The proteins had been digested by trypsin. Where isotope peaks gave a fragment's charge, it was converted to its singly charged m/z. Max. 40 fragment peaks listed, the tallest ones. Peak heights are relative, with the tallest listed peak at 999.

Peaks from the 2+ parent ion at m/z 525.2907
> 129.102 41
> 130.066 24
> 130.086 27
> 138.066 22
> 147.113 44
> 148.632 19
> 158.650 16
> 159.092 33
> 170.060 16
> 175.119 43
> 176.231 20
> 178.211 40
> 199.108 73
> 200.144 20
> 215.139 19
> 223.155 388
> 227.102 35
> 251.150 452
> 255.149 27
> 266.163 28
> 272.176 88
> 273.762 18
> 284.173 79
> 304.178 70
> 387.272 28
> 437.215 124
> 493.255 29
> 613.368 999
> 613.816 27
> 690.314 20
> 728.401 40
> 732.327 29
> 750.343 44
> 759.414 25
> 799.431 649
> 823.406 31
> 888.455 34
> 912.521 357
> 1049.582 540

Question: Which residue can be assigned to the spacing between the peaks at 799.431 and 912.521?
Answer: Between the peaks lies a gap of 113.090, matching leucine or isoleucine (L/I), for which the residue mass is 113.084.

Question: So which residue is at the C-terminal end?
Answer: R = arginine.

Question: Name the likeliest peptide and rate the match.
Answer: HLADPEVLR, 0.99

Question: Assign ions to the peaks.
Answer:
175.119 → y1
387.272 → y3
613.368 → y5
728.401 → y6
799.431 → y7
912.521 → y8
251.150 → b2
437.215 → b4
304.178 → b3-H2O
223.155 → a2
1049.582 → parent
199.108 → internal-PE-CO
227.102 → internal-PE